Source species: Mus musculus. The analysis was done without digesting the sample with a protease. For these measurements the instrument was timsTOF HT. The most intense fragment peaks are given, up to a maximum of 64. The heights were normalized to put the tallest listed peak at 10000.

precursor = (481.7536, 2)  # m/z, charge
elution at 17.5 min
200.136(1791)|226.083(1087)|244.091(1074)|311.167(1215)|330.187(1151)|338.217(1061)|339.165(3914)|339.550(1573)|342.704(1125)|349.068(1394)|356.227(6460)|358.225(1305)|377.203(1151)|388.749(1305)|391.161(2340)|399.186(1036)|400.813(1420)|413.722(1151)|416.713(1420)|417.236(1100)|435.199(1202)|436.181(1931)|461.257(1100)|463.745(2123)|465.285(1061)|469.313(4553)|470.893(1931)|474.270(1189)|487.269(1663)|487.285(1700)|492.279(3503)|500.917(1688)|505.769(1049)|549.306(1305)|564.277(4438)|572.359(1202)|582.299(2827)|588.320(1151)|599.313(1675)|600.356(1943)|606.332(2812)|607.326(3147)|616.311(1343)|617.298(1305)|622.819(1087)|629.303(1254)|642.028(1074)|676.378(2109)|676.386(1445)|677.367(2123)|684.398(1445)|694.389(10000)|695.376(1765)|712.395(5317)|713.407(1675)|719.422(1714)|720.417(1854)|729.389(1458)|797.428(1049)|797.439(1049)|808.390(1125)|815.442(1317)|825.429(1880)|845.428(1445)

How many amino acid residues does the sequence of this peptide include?
It has 8 residues.

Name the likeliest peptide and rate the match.
ENLNKLMT
Confidence: 0.99

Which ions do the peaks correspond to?
226.083 (b2-H2O), 244.091 (b2), 339.165 (b3-H2O), 356.227 (internal LNK), 417.236 (y7^2), 469.313 (internal LNKL), 474.270 (y4-H2O), 487.269 (internal NKLM), 492.279 (y4), 582.299 (b5-NH3), 588.320 (y5-H2O), 599.313 (b5), 606.332 (y5), 684.398 (a6), 694.389 (b6-H2O), 695.376 (b6-NH3), 712.395 (b6), 719.422 (y6), 815.442 (y7-H2O), 825.429 (b7-H2O)

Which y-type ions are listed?
y4, y5, y6 and y7.

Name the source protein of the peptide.
Myosin-2 (Myh2, G3UW82), residues 660 to 667; it is shared, with other genes numbering 8.

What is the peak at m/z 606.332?
The peak at m/z 606.332 is y5: the last 5 residues (NKLMT), charge 1+.

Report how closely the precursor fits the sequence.
Since the calculated m/z is 481.7524, the error works out to +2.5 ppm.